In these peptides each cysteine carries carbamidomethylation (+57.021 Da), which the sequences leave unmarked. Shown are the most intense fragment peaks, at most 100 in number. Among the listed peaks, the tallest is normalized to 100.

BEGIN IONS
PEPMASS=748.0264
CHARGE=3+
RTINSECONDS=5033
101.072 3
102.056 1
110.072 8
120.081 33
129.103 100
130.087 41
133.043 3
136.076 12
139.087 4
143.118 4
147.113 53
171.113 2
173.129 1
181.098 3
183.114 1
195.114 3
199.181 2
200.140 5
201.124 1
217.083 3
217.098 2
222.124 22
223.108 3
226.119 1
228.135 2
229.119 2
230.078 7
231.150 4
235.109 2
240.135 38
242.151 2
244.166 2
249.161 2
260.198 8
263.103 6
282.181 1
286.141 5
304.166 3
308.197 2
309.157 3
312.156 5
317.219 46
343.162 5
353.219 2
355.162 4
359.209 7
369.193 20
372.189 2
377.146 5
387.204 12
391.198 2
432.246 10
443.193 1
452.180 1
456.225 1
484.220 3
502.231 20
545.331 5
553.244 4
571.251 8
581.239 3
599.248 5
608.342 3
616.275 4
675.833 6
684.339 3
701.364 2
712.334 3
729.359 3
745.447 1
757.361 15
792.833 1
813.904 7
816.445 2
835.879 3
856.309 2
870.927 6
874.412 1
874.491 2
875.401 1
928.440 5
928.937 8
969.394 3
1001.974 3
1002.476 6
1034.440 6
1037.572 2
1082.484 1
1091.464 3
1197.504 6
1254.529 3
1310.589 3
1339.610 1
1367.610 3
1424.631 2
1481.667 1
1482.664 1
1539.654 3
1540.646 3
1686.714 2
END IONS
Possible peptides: {"(pyro)-QKFDNLYCCRESILDGLK": "near certain"}
Mods: cyclisation to pyroglutamate on the N-terminus
Elemental formula: C97H152N26O31S2
Precursor mass error: +0.7 ppm
Intensity explained: 82%
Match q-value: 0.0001
Neutral mass: 2241.057 Da
Residues whose order the peaks leave open: Q1-K2, C8-R10
Annotated peaks: 101.072 Imm-Q | 102.056 Imm-E | 120.081 Imm-F | 129.103 y1-H2O | 130.087 y1-NH3 | 133.043 Imm-C(cam) | 136.076 Imm-Y | 143.118 GL-CO internal | 147.113 y1 | 171.113 GL internal | 173.129 SI-CO internal | 183.114 SI-H2O internal | 200.140 NL-CO internal | 201.124 SI internal | 217.083 ES internal | 222.124 b2-H2O | 223.108 b2-NH3 | 228.135 NL internal | 229.119 LD internal | 230.078 DN internal | 235.109 FD-CO internal | 240.135 b2 | 260.198 y2 | 263.103 FD internal | 286.141 LDG internal | 317.219 y3 | 343.162 DNL internal | 359.209 a3 | 369.193 b3-H2O | 377.146 FDN internal | 387.204 b3 | 391.198 KFD internal | 432.246 y4 | 484.220 b4-H2O | 502.231 b4 | 545.331 y5 | 599.248 b5-NH3 | 616.275 b5 | 675.833 y11++ | 701.364 a6 | 712.334 b6-NH3 | 729.359 b6 | 745.447 y7 | 757.361 y12++ | 792.833 b12++ | 813.904 y13++ | 870.927 y14++ | 874.412 b7-H2O | 874.491 y8 | 875.401 b7-NH3 | 928.440 y15++ | 928.937 y15++ isotope | 1001.974 y16++ | 1002.476 y16++ isotope | 1034.440 b8-H2O

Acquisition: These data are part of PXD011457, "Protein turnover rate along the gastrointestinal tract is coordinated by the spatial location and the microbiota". The sample is from Mus musculus. Conditions of this sample: fraction: SAX fraction pH 3. The protease used was trypsin. Fragmentation was carried out by HCD.